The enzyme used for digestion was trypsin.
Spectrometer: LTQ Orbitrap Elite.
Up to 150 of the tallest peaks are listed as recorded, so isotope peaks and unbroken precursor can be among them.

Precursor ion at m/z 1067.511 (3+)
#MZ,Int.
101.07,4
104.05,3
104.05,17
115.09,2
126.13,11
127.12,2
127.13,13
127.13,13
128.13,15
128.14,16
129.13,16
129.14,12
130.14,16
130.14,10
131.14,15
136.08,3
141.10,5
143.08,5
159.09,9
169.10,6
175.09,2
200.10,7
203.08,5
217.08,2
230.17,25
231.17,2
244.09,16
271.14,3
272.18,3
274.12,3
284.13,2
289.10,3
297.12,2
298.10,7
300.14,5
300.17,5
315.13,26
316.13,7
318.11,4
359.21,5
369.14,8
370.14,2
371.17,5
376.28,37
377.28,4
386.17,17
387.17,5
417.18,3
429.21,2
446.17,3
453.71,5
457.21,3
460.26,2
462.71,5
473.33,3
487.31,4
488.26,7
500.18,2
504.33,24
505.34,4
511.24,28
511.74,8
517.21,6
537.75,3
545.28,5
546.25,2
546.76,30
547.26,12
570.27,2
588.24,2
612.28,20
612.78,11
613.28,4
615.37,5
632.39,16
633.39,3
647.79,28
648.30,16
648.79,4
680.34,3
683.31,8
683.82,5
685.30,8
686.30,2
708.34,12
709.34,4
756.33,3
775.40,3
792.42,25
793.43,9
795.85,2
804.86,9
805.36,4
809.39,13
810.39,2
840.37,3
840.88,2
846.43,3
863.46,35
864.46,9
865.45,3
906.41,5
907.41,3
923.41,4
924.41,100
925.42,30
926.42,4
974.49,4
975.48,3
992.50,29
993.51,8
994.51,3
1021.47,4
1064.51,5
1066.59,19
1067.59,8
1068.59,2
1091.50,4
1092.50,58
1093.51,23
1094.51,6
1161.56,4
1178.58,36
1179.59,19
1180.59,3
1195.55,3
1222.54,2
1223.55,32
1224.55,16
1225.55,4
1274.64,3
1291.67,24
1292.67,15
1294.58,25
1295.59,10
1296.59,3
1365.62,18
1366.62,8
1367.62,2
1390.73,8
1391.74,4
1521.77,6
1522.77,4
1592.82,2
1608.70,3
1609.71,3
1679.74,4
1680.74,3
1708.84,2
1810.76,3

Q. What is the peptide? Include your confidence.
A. [TMT6plex]-EEGYTDPAMAAQDAMVLWEAC[Carbamidomethyl]QQK[TMT6plex]
Reliability: 0.99
Not ruled out: none found

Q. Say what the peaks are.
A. 101.07 (imm. Q); 104.05 (imm. M); 115.09 (int. AA-CO); 126.13 (tag reporter); 127.12 (tag reporter); 127.13 (tag reporter); 127.13 (tag reporter); 128.13 (tag reporter); 128.14 (tag reporter); 129.13 (tag reporter); 129.14 (tag reporter); 130.14 (tag reporter); 130.14 (tag reporter); 131.14 (tag reporter); 136.08 (imm. Y); 141.10 (int. PA-CO); 143.08 (int. AA); 159.09 (imm. W); 169.10 (int. PA); 175.09 (int. AM-CO); 200.10 (int. AQ); 203.08 (int. AM); 217.08 (int. TD); 230.17 (intact tag); 231.17 (intact tag isotope); 244.09 (int. QD); 271.14 (int. AAQ); 272.18 (int. LW-CO); 274.12 (int. AMA); 284.13 (int. DPA); 289.10 (int. C[Carbamidomethyl]Q); 300.14 (int. PAM); 300.17 (int. LW); 315.13 (int. AQD); 316.13 (int. WE); 318.11 (int. DAM); 359.21 (b1); 371.17 (int. PAMA); 376.28 (y1); 377.28 (y1 isotope); 386.17 (int. AAQD); 387.17 (int. WEA); 417.18 (int. DAMV); 429.21 (int. LWE); 446.17 (int. QDAM); 460.26 (a2); 487.31 (y2-NH3); 488.26 (b2); 504.33 (y2); 505.34 (y2 isotope); 545.28 (b3); 570.27 (int. PAMAAQ); 615.37 (y3-NH3); 632.39 (y3); 633.39 (y3 isotope); 680.34 (a4); 708.34 (b4); 709.34 (b4 isotope); 775.40 (y4-NH3); 792.42 (y4); 793.43 (y4 isotope); 809.39 (b5); 810.39 (b5 isotope); 846.43 (y5-NH3); 863.46 (y5); 864.46 (y5 isotope); 906.41 (b6-H2O); 907.41 (b6-H2O isotope); 924.41 (b6); 925.42 (b6 isotope); 926.42 (b6 2nd isotope); 974.49 (y6-H2O); 975.48 (y6-NH3); 992.50 (y6); 993.51 (y6 isotope); 994.51 (y6 2nd isotope); 1021.47 (b7); 1064.51 (a8); 1092.50 (b8); 1093.51 (b8 isotope); 1094.51 (b8 2nd isotope); 1161.56 (y7-NH3); 1178.58 (y7); 1179.59 (y7 isotope); 1180.59 (y7 2nd isotope); 1195.55 (a9); 1223.55 (b9); 1224.55 (b9 isotope); 1225.55 (b9 2nd isotope); 1274.64 (y8-NH3); 1291.67 (y8); 1292.67 (y8 isotope); 1294.58 (b10); 1295.59 (b10 isotope); 1296.59 (b10 2nd isotope); 1365.62 (b11); 1366.62 (b11 isotope); 1367.62 (b11 2nd isotope); 1390.73 (y9); 1391.74 (y9 isotope); 1521.77 (y10); 1522.77 (y10 isotope); 1592.82 (y11); 1608.70 (b13); 1609.71 (b13 isotope); 1679.74 (b14); 1680.74 (b14 isotope)